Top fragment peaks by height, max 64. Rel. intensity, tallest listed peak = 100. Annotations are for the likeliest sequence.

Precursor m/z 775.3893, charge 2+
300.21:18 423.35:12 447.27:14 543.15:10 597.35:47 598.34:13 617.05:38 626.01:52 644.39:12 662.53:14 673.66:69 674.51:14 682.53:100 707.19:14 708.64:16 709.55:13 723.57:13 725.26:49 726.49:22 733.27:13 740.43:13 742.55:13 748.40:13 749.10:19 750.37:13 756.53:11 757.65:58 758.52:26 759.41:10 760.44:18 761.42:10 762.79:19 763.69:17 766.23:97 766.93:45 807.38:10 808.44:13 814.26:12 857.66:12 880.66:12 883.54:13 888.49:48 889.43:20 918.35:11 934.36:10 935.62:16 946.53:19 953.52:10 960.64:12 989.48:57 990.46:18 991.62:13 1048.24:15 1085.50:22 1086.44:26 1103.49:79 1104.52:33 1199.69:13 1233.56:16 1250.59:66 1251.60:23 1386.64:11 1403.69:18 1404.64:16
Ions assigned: y10(2+) (682.53), parent-18(2+) (766.23), y8 (1103.49), y9 (1250.59), y7 (989.48), y9(2+) (626.01), y5 (725.26), y6 (888.49), y4 (597.35), y8 13C (1104.52), y9 13C (1251.60), y8-18 (1085.50), y6 13C (889.43), b11 (1403.69), y7 13C (990.46), b3 (300.21), b11 13C (1404.64), y9-17 (1233.56), b4 (447.27), y4 13C (598.34), b7-17 (808.44), y3 (423.35), b6-18 (644.39), b11-17 (1386.64), b7-18 (807.38), b8 (953.52)
Top candidate: SVIFNTYQC(pam)YLK 90%
Chemical formula: C72H108N16O20S
Calculated mass: 1548.7647 Da

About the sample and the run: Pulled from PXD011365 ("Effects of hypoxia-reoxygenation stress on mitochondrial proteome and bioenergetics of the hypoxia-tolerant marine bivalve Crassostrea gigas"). Species of origin: Magallana gigas. Recorded for this sample: material: gill mitochondria; extract: phosphoprotein-enriched mitochondrial proteins. Proteolytic enzyme: trypsin. Expect fragment mass errors of up to 0.5 m/z.